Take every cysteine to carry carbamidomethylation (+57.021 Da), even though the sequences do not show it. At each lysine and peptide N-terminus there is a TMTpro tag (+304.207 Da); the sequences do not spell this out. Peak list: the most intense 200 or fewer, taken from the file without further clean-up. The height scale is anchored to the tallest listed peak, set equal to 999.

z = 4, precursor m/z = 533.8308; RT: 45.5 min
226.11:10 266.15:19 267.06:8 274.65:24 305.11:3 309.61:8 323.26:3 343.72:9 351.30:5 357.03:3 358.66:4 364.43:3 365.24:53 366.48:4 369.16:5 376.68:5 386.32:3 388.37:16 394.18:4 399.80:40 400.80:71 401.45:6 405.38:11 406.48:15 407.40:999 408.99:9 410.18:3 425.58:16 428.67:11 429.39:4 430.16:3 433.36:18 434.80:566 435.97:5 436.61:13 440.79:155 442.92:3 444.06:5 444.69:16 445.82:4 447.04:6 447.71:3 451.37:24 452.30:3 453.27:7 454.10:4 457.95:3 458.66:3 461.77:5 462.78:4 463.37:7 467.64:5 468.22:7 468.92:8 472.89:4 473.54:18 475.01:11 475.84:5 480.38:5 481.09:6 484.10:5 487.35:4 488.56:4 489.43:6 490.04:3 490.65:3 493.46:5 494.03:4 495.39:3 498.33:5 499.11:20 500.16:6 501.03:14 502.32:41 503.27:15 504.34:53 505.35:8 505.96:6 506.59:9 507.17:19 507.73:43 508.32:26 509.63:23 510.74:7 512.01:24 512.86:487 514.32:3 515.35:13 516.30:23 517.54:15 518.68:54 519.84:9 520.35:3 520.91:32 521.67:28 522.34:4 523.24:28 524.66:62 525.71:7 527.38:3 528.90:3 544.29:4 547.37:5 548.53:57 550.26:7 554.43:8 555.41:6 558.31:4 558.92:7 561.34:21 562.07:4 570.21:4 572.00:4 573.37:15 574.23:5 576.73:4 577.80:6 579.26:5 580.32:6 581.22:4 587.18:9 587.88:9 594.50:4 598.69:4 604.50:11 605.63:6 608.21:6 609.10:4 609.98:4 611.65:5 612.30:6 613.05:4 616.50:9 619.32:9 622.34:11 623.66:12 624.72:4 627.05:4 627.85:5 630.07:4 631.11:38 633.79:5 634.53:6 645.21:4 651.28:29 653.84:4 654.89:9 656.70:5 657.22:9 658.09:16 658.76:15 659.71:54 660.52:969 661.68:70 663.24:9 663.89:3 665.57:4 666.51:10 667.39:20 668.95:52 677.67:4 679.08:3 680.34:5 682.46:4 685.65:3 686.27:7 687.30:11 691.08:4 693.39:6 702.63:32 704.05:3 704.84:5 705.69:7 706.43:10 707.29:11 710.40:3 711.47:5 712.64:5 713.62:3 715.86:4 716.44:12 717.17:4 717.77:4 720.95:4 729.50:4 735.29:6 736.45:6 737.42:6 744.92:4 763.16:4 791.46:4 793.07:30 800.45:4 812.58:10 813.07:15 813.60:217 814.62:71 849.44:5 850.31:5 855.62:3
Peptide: QAPQASKPPAPK, very high
Mods: only the fixed ones
From protein: Oxidation resistance protein 1 (Oxr1, Q4KMM3)
Residues: 32-43
Organism: Mus musculus
Observed mass: 2131.294 Da
Order not shown by the fragments: Q1-A2, P3-Q4, A5-K7, P8-A10
Assigned peaks:
- 407.40: y5++
- 451.37: y1
- 452.30: y1 isotope
- 504.34: b2
- 505.35: b2 isotope
- 548.53: y2
- 660.52: b7++
- 702.63: y8++
- 793.07: b10++
- 813.60: y5
- 814.62: y5 isotope

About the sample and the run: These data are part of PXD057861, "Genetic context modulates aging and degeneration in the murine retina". Origin (species): Mus musculus. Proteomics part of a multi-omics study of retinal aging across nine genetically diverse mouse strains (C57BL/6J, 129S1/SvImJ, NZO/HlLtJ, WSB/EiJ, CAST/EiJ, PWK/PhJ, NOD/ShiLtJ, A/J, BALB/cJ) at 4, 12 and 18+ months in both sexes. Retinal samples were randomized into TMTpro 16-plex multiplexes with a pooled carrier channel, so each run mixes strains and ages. The proteins had been digested by trypsin. The mass spectrometer used was Orbitrap Eclipse, with CID as the fragmentation method. Fragment masses are of low resolution, good to about 0.5 m/z.